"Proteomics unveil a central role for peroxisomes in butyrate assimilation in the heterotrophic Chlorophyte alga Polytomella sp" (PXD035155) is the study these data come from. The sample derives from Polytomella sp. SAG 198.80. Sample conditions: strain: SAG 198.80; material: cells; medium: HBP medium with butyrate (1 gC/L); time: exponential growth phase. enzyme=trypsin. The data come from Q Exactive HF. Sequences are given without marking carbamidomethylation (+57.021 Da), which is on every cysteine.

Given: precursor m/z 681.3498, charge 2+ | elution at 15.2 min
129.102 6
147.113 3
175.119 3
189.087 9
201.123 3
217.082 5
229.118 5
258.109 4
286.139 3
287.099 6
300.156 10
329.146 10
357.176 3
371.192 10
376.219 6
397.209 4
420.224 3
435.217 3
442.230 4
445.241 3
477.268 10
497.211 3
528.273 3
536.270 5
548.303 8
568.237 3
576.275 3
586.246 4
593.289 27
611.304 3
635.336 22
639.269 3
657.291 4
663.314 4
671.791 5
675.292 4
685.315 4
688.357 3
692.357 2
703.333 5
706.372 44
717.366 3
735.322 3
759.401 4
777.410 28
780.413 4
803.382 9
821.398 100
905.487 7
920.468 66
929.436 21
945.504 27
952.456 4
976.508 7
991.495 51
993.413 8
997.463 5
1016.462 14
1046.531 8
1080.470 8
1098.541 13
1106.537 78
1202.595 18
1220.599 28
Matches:
#1 AALDAVDASATSAAK, 99%
Molecular formula: C56H96N16O23
Calculated mass: 1360.6834 Da
Precursor mass error: +1.2 ppm
Explained intensity: 54%
Bond coverage: 10 of 14
Precursor neutral mass: 1360.685 Da
Ions assigned: 821.398 (y9); 1106.537 (y12); 920.468 (y10); 706.372 (y8); 635.336 (y7); 1202.595 (y13-17); 477.268 (y5); 371.192 (b4); 300.156 (internal-ALD); 189.087 (internal-TS); 803.382 (y9-18); 548.303 (y6); 129.102 (y1-18); 376.219 (y4); 229.118 (internal-LD); 442.230 (b5); 201.123 (y2-17); 688.357 (y8-18); 357.176 (internal-AVDA); 147.113 (y1); 286.139 (internal-DAV)